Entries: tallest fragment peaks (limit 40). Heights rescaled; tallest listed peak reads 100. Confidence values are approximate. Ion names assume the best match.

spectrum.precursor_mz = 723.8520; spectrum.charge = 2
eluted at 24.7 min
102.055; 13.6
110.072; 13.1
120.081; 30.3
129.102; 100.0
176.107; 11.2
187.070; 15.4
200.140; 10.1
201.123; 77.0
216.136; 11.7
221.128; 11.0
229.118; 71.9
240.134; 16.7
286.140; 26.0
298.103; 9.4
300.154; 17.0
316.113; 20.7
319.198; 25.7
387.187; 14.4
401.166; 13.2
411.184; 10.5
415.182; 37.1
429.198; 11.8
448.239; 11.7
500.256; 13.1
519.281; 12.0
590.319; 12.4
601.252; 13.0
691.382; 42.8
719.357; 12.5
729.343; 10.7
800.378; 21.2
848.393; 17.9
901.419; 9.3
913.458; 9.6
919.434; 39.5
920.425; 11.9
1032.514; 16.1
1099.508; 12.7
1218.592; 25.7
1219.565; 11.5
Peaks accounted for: 201.123 is a2; 229.118 is b2; 919.434 is y9; 415.182 is b4; 286.140 is b3; 319.198 is y3; 1218.592 is y12; 316.113 is int. EGE; 848.393 is y8; 300.154 is int. GEI; 1032.514 is y10; 187.070 is int. EG; 387.187 is a4; 102.055 is y1-H2O; 401.166 is int. AEEA; 719.357 is y7; 590.319 is y6; 519.281 is y5; 429.198 is int. EGEI; 448.239 is y4; 200.140 is int. KA; 298.103 is int. EGE-H2O; 901.419 is y9-H2O
Candidates, best first:
- VEGEIAEEAAEKAT (0.99)
Elemental formula: C60H99N15O26; Calculated monoisotopic mass: 1445.6886 Da; Share of listed intensity explained: 60%; Bonds covered: 10 of 13; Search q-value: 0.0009; From protein: Caveolae-associated protein 2 (CAVIN2, O95810); Protein's organism: Homo sapiens

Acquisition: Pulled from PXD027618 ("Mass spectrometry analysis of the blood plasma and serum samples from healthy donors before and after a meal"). Sample organism: Homo sapiens. Conditions of this sample: material: blood serum; clinical group: healthy; extract: endogenous peptides (below 10 kDa ultrafiltrate, C18 desalted). The peptides went into the measurement without being digested by a protease. Recorded on Q Exactive HF.